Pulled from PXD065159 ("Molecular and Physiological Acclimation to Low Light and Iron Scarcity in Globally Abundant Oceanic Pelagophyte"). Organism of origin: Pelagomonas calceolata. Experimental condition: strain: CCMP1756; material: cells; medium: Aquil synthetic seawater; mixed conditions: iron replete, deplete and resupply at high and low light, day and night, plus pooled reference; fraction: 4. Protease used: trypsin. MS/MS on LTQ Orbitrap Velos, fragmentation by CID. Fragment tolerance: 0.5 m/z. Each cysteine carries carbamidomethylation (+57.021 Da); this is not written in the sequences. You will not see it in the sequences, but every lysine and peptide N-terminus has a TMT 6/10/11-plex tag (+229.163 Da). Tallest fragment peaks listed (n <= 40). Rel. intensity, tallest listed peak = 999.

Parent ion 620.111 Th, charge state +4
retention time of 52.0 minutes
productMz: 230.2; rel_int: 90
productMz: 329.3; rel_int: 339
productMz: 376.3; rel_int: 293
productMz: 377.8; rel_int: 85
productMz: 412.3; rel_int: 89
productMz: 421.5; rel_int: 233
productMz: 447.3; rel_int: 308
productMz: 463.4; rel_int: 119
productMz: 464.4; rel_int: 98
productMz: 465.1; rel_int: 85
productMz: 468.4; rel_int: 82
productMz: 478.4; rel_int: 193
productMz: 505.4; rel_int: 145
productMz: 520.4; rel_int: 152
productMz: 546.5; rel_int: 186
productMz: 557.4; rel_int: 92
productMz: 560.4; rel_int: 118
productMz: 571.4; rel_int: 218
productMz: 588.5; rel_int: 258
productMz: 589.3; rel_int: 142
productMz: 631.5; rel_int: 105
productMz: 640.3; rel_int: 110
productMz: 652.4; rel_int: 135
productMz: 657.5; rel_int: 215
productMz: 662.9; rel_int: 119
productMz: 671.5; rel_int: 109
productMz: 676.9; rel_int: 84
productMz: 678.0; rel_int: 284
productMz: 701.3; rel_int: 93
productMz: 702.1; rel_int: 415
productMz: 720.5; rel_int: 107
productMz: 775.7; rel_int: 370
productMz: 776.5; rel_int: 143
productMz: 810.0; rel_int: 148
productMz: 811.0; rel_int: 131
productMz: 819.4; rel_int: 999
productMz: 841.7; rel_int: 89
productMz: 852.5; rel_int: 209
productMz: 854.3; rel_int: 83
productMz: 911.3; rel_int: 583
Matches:
- SVSKEQADVFSPSPLAK (confidence 0.99)
Modifications: only the fixed ones; Share of listed intensity explained: 53%; Cleavages seen: 8 of 16; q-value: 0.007; Protein: Acetyl-CoA carboxylase (PCAL00307_LOCUS13123, A0A7S4E955); Species: Pelagomonas calceolata; Neutral mass: 2476.415 Da; Residues whose order the peaks leave open: S1-D8, P12-S13
What each peak is: [(329.3, "y4^2"), (376.3, "y1"), (421.5, "y6^2"), (447.3, "y2"), (465.1, "y7^2"), (560.4, "y3"), (652.4, "b8^2"), (657.5, "y4"), (702.1, "b9^2"), (775.7, "b10^2"), (819.4, "b11^2"), (841.7, "y6"), (911.3, "b13^2")]